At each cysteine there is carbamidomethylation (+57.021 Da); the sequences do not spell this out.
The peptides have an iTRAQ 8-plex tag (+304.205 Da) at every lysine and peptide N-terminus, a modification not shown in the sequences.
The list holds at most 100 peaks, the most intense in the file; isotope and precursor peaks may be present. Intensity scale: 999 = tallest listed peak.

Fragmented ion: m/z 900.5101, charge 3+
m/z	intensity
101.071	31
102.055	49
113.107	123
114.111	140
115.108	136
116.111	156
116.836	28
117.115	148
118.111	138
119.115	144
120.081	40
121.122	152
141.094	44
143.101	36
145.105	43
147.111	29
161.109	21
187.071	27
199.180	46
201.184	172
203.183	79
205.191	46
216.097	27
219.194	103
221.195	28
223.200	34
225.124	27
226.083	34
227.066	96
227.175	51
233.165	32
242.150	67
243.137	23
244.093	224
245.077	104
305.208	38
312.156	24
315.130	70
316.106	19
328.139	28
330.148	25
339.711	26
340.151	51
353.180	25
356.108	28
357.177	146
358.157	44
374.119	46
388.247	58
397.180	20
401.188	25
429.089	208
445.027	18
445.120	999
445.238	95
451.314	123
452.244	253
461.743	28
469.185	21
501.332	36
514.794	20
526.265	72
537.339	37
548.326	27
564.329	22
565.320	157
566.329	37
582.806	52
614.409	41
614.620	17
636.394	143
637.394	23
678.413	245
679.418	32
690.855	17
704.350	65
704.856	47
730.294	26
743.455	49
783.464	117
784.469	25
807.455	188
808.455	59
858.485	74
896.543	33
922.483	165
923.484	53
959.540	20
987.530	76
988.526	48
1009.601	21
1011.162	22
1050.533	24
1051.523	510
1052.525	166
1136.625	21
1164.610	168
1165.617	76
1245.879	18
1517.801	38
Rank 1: M[Oxidation]LLEDELQDAVLLLFANK, probability 99%
Formula: C108[13C]14H203N27[15N]2O36S
Calculated monoisotopic mass: 2698.5077 Da
Error: +0.3 ppm
Cleavages seen: 11 of 17
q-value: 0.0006
Measured neutral mass: 2698.508 Da
Order not shown by the fragments: Q8-L13, A16-N17
Assigned peaks: imm. Q at 101.07, imm. E at 102.06, tag reporter at 113.11, tag reporter at 114.11, tag reporter at 115.11, tag reporter at 116.11, tag reporter at 117.12, tag reporter at 118.11, tag reporter at 119.12, tag reporter at 121.12, tag ion at 305.21, internal QDA at 315.13, internal LED-H2O at 340.15, internal EDE-H2O at 356.11, internal LQD at 357.18, internal LED at 358.16, internal EDE at 374.12, y1 at 451.31, b1 at 452.24, b2-CH4SO at 501.33, a2 at 537.34, y2-NH3 at 548.33, b2 at 565.32, b2 isotope at 566.33, b3-CH4SO at 614.41, y3 at 636.39, y3 isotope at 637.39, b3 at 678.41, b3 isotope at 679.42, b4-CH4SO at 743.46, y4 at 783.46, y4 isotope at 784.47, b4 at 807.46, b4 isotope at 808.46, b5-CH4SO at 858.49, y5 at 896.54, b5 at 922.48, b5 isotope at 923.48, b6-CH4SO at 987.53, b6-CH4SO isotope at 988.53, b6 at 1051.52, b6 isotope at 1052.53, a7 at 1136.63, b7 at 1164.61, b7 isotope at 1165.62

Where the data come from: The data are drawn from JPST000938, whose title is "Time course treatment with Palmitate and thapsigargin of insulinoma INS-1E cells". Species: Rattus rattus. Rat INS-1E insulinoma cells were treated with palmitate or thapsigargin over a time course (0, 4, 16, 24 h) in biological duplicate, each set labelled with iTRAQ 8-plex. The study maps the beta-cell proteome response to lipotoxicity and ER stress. Sample details: material: INS-1E insulinoma cells; strain: INS-1E. The protease used was trypsin. The spectra come from LTQ Orbitrap Velos, and fragmentation was by HCD.